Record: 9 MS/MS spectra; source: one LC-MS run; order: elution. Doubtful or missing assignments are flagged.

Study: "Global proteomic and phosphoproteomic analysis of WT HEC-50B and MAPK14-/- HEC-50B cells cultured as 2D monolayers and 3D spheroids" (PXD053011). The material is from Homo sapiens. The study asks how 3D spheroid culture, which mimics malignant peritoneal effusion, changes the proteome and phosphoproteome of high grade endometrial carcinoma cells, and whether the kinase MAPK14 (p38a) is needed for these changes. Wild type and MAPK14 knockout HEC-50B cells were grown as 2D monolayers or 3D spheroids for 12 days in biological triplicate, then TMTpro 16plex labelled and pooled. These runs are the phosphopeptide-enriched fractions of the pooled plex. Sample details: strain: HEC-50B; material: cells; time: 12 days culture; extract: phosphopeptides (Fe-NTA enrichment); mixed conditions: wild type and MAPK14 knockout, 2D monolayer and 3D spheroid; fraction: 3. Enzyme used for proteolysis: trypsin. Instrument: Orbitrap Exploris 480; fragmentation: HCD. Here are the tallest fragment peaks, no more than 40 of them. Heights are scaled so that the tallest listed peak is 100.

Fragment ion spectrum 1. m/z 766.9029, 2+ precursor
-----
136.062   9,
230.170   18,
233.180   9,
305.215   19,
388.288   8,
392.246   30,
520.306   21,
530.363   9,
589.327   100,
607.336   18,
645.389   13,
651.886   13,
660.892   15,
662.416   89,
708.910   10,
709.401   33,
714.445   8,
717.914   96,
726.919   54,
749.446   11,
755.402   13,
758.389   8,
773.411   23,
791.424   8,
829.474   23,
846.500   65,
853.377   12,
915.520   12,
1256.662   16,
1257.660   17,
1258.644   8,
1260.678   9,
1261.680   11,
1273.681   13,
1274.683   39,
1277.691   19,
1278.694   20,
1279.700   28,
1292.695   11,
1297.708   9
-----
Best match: (tmtpro)-SQS(ph)PSPK(tmtpro)N (near certain, 99%)
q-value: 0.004
Specificity: one end was not made by the enzyme
Peak identities: 305.22 is cleaved tag; 392.25 is b1; 520.31 is b2; 530.36 is int(PK(tmtpro)); 589.33 is b3-98; 645.39 is y3-17; 651.89 is b7-98^2; 662.42 is y3; 714.45 is int(PSPK(tmtpro)); 717.91 is prec-98^2; 749.45 is y4; 758.39 is prec-17^2; 773.41 is b5-98; 829.47 is y5-17; 846.50 is y5; 853.38 is b5-18; 915.52 is y6-98

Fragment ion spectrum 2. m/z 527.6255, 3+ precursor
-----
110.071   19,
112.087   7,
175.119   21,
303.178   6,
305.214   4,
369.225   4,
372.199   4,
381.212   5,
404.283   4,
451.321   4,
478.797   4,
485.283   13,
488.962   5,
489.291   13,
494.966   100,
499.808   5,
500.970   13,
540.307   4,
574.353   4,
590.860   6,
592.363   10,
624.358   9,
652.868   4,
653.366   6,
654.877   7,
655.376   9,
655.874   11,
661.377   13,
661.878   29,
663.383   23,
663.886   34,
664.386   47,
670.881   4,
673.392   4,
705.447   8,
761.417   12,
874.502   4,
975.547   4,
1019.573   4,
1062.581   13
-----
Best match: (tmtpro)-VSTLHRLS(ph)QR (near certain, 99%)
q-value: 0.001
Specificity: one end was not made by the enzyme
Peak identities: 110.07 is H immonium; 112.09 is R-17 immonium; 175.12 is y1; 303.18 is y2; 305.21 is cleaved tag; 372.20 is y3-98; 404.28 is b1; 485.28 is y4-98; 494.97 is prec-98^3; 499.81 is b6^2; 540.31 is y9-98^2; 574.35 is b3-18; 590.86 is b8-98^2; 592.36 is b3; 705.45 is b4

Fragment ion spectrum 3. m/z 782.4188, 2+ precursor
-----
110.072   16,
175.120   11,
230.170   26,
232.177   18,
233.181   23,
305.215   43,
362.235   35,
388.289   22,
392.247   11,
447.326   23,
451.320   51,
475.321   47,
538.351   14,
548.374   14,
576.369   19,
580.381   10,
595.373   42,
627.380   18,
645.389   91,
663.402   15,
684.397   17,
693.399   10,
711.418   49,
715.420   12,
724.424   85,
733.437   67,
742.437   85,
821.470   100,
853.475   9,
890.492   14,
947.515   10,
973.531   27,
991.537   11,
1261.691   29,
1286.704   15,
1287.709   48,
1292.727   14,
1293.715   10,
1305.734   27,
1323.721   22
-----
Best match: (tmtpro)-GITS(ph)PEGSK(tmtpro) (near certain, 99%)
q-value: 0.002
Specificity: one end was not made by the enzyme
Peak identities: 305.22 is cleaved tag; 362.24 is b1; 447.33 is a2; 451.32 is y1; 475.32 is b2; 538.35 is y2; 548.37 is a3; 576.37 is b3; 595.37 is y3; 645.39 is b4-98; 742.44 is b5-98; 821.47 is y5; 890.49 is y6-98; 991.54 is y7-98

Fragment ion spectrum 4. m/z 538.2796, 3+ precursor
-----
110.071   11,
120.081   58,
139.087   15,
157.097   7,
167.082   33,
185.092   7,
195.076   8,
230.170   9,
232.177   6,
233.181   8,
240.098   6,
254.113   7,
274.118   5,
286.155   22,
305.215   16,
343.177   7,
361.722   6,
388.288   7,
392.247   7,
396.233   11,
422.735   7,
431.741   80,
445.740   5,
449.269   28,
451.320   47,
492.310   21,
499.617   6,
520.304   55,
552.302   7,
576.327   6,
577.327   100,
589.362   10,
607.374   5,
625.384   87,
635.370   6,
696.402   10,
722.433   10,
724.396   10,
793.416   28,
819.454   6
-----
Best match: (tmtpro)-SGAGFS(ph)PSSK(tmtpro) (near certain, 99%)
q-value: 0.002
Specificity: one end was not made by the enzyme
Peak identities: 120.08 is F immonium; 157.10 is int(PS-28); 167.08 is int(PS-18); 185.09 is int(PS); 305.22 is cleaved tag; 361.72 is y4^2; 392.25 is b1; 396.23 is y5-98^2; 449.27 is b2; 451.32 is y1; 492.31 is a3; 520.30 is b3; 577.33 is b4; 607.37 is y3-18; 625.38 is y3; 696.40 is a5; 722.43 is y4; 724.40 is b5; 793.42 is b6-98

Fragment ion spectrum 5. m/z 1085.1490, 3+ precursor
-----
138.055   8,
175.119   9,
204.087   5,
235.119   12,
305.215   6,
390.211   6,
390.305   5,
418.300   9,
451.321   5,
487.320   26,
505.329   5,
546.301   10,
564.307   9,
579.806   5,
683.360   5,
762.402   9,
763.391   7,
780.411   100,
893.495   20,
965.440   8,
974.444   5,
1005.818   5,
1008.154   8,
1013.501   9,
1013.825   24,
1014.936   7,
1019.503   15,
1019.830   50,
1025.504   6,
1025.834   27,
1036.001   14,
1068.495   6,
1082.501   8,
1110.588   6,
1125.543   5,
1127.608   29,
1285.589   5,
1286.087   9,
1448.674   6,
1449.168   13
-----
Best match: (tmtpro)-LS(ph)PERSSDS(ph)ESNENEPHLPHGVSQR isolated at M+1 (long shot, 25%) / (tmtpro)-LS(ph)PERSSDSES(ph)NENEPHLPHGVSQR isolated at M+1 (long shot, 25%) / (tmtpro)-LSPERSS(ph)DSES(ph)NENEPHLPHGVSQR isolated at M+1 (long shot, 10%) / (tmtpro)-LSPERSS(ph)DS(ph)ESNENEPHLPHGVSQR isolated at M+1 (long shot, 10%)
Peak identities (first sequence): 175.12 is y1; 235.12 is int(PH); 305.22 is cleaved tag; 390.21 is y3; 390.31 is a1; 418.30 is b1; 487.32 is b2-98; 546.30 is y5; 564.31 is y10^2; 579.81 is b8-98^2; 683.36 is y6; 762.40 is y7-18; 763.39 is y7-17; 780.41 is y7; 893.50 is y8; 1110.59 is y10-17; 1127.61 is y10; 1285.59 is y23-98^2; 1286.09 is y23-98^2 isotope

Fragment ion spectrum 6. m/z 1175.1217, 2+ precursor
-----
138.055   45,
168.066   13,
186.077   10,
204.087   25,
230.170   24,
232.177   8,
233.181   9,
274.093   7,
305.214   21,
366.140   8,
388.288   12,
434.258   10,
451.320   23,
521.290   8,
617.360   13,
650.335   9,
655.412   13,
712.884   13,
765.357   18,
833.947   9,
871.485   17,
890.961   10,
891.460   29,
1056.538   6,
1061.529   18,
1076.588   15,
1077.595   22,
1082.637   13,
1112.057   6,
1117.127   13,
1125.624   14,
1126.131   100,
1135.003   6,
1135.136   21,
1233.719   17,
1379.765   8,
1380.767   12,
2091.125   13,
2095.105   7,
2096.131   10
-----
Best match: (tmtpro)-SEEK(tmtpro)IS(ph)DSEGFK(tmtpro) isolated at M+1 (near certain, 98%)
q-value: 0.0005
Peak identities: 305.21 is cleaved tag; 451.32 is y1; 521.29 is b2; 650.34 is b3; 655.41 is y3; 871.49 is y5; 1082.64 is b4; 1125.62 is prec-98^2; 1126.13 is prec-98^2 isotope; 1379.77 is b7-98; 1380.77 is b7-98 isotope

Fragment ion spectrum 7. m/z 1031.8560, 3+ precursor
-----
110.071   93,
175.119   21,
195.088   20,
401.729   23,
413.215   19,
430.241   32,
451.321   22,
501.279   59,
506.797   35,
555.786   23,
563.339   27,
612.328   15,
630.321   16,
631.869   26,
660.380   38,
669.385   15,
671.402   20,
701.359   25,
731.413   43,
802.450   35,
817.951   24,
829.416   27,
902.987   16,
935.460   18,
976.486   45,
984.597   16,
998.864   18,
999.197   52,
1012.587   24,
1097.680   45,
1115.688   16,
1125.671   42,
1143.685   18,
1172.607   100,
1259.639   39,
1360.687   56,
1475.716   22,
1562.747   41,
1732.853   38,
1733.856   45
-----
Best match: (tmtpro)-RSNS(ph)APLIHGLSDTSPVFQAEAPSAR isolated at M+1 (toss-up, 60%) / (tmtpro)-RS(ph)NSAPLIHGLSDTSPVFQAEAPSAR isolated at M+1 (toss-up, 40%)
Peak identities (first sequence): 110.07 is H immonium; 175.12 is y1; 195.09 is int(HG); 401.73 is b5-98^2; 413.22 is y4-17; 430.24 is y4; 501.28 is y5; 506.80 is b7-98^2; 555.79 is b7^2; 563.34 is b8-98^2; 612.33 is b8^2; 630.32 is y6; 631.87 is b9-98^2; 660.38 is b10-98^2; 701.36 is y7; 731.41 is b4-98; 802.45 is b5-98; 817.95 is b13-98^2; 829.42 is y8; 935.46 is y18^2; 976.49 is y9; 998.86 is prec-98^3; 999.20 is prec-98^3 isotope; 1012.59 is b7-98; 1125.67 is b8-98; 1172.61 is y11; 1259.64 is y12; 1475.72 is y14; 1562.75 is y15

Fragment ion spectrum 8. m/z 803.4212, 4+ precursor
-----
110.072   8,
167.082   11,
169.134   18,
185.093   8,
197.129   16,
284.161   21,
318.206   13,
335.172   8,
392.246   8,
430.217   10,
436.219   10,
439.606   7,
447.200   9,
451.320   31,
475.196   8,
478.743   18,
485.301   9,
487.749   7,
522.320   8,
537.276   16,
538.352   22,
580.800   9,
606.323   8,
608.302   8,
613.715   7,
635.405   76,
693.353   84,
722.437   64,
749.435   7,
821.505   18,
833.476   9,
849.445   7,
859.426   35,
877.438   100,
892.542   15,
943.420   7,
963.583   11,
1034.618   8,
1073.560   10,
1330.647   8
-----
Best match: (tmtpro)-SWDPSPVSSTVPAPS(ph)PLSAAAVSPSK(tmtpro) (likely, 80%) / (tmtpro)-SWDPSPVSSTVPAPSPLS(ph)AAAVSPSK(tmtpro) (long shot, 10%)
Peak identities (first sequence): 167.08 is int(PS-18); 169.13 is int(PV-28); 185.09 is int(PS); 197.13 is int(PV); 284.16 is int(SPV); 318.21 is y3^2; 392.25 is b1; 451.32 is y1; 475.20 is int(PS(ph)PL); 538.35 is y2; 635.41 is y3; 693.35 is b3; 722.44 is y4; 749.44 is y13-98^2; 821.51 is y5; 833.48 is y15-98^2; 849.45 is a5; 859.43 is b5-18; 877.44 is b5; 892.54 is y6; 963.58 is y7; 1034.62 is y8; 1073.56 is b7

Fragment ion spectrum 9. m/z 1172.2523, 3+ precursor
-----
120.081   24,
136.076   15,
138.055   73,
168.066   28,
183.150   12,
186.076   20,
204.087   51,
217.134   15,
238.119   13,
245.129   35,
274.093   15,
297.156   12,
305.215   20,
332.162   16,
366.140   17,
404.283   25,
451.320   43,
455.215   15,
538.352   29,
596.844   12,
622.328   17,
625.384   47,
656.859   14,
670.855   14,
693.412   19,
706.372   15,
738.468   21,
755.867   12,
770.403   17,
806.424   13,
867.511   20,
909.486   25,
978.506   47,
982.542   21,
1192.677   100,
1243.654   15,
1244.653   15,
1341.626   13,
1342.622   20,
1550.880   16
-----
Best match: (tmtpro)-VSTTTDS(ph)PVS(ph)PAQAASPFIPLDELSSK(tmtpro) isolated at M+1 (likely, 70%) / (tmtpro)-VSTTTDS(ph)PVSPAQAAS(ph)PFIPLDELSSK(tmtpro) isolated at M+1 (long shot, 15%)
Peak identities (first sequence): 120.08 is F immonium; 217.13 is int(PF-28); 245.13 is int(PF); 297.16 is int(PAQ); 305.22 is cleaved tag; 332.16 is int(SPF); 404.28 is b1; 451.32 is y1; 455.22 is int(PLDE); 538.35 is y2; 596.84 is y8^2; 625.38 is y3; 693.41 is b4; 738.47 is y4; 867.51 is y5; 909.49 is b6; 978.51 is b7-98; 982.54 is y6; 1192.68 is y8; 1341.63 is b10-98; 1342.62 is b10-98 isotope